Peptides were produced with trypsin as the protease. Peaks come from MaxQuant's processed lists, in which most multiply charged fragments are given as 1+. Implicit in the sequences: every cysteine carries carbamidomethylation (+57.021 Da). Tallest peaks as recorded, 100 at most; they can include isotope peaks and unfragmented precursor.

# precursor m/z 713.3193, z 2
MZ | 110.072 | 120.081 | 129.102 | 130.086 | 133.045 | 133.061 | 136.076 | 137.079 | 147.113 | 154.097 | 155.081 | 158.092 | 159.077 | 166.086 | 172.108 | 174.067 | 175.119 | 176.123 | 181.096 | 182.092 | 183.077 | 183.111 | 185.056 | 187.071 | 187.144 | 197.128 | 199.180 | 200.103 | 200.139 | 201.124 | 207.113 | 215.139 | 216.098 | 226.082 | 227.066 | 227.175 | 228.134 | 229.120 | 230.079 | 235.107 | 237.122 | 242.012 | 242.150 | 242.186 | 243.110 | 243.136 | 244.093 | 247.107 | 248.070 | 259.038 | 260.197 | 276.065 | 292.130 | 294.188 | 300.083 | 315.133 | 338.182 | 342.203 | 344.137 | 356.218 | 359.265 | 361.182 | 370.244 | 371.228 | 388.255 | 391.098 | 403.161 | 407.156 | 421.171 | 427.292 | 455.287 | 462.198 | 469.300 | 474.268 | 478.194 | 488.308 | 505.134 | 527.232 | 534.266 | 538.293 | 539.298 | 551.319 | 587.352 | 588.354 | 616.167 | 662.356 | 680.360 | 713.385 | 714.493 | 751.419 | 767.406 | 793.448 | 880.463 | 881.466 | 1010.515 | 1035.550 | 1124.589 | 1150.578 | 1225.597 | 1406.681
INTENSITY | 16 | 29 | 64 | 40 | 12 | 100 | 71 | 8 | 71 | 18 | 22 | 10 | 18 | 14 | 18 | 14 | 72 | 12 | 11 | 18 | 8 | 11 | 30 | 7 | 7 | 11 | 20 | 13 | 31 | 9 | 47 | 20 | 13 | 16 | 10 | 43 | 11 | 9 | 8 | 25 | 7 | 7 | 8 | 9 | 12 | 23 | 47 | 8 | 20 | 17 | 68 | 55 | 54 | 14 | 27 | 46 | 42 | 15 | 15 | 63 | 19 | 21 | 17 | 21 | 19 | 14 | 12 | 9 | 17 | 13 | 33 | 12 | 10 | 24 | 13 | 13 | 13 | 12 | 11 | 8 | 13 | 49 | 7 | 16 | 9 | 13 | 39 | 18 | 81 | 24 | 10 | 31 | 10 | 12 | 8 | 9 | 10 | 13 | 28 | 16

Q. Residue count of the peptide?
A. Residues: 11.

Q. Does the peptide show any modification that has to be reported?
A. No, none.

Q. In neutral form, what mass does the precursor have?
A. It is 1424.624 Da, since (m/z − 1.00728) × 2 gives that value.

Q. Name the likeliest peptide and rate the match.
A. DCDNQLEYQIK (secure, 99%)

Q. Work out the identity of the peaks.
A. 129.102: y1-H2O+, 130.086: y1-NH3+, 136.076: imm. Y, 137.079: imm. Y isotope, 147.113: y1+, 242.186: y2-H2O+, 248.070: a2+, 260.197: y2+, 276.065: b2+, 370.244: y3-H2O+, 371.228: y3-NH3+, 388.255: y3+, 403.161: internal-EYQ-H2O, 421.171: internal-EYQ, 505.134: b4+, 551.319: y4+, 616.167: b5-NH3+, 662.356: y5-H2O+, 680.360: y5+, 793.448: y6+, 1035.550: y8+, 1150.578: y9+

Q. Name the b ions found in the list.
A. b2 and b4.

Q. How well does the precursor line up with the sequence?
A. m/z (calc) = 713.3194; error = -0.1 ppm.

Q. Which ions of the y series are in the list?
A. y1, y2, y3, y4, y5, y6, y8 and y9.